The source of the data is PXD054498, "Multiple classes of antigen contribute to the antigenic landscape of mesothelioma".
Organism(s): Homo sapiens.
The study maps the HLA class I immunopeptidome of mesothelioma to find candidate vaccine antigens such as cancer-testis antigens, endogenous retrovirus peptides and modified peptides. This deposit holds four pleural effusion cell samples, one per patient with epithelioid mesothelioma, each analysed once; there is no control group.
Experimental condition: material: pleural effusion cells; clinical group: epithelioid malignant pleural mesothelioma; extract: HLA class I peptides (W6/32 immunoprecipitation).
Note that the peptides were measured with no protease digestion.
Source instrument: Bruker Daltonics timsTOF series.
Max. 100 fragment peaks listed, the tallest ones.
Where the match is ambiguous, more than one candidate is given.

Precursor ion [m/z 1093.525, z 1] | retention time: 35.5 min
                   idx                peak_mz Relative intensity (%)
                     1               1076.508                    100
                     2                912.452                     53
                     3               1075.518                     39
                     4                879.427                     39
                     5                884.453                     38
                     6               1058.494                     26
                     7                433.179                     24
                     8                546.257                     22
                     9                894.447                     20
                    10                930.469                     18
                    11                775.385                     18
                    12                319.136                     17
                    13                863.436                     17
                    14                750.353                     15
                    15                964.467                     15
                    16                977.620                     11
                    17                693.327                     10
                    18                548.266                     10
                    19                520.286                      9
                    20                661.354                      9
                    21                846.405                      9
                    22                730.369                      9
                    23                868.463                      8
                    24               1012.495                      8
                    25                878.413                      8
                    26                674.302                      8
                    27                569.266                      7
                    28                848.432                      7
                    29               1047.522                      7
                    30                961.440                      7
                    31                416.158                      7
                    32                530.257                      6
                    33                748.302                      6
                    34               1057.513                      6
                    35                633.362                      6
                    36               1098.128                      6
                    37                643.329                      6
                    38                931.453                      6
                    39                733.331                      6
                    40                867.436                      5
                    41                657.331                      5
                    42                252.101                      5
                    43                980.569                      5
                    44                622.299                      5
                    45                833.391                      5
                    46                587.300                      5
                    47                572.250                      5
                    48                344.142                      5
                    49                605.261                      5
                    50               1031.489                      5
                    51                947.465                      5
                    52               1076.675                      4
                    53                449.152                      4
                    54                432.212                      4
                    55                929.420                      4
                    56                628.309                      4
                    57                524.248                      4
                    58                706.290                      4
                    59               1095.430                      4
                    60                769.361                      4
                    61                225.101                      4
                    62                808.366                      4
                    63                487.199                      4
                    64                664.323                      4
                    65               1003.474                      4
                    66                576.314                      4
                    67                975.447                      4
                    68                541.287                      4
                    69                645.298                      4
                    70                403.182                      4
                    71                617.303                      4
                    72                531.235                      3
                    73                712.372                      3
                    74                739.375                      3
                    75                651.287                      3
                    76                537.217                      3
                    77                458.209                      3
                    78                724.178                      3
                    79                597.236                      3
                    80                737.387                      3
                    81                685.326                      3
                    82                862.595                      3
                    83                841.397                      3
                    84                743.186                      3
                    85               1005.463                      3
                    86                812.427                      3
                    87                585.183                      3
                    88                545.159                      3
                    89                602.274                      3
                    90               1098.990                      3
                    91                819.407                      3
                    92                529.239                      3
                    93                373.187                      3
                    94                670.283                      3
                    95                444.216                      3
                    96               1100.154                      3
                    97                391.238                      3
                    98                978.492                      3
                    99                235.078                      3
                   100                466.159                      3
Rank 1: ETLGFLNHY
Estimated probability: 99%
Formula: C51H72N12O15; Explained intensity: 52%; Bonds covered: 8 of 8; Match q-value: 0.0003; From protein: Heterogeneous nuclear ribonucleoprotein L (HNRNPL, P14866); Position in protein: 557-565; Species: Homo sapiens; Observed mass: 1092.518 Da; Stretches of unproven order: none
What each peak is:
1076.508,parent-NH3
912.452,b8
1075.518,parent-H2O
884.453,a8
433.179,y3
546.257,y4
894.447,b8-H2O
775.385,b7
319.136,y2
863.436,y7
750.353,y6
964.467,y8
693.327,y5
548.266,b5
661.354,b6
846.405,y7-NH3
530.257,b5-H2O
633.362,a6
643.329,b6-H2O
733.331,y6-NH3
947.465,y8-NH3
529.239,y4-NH3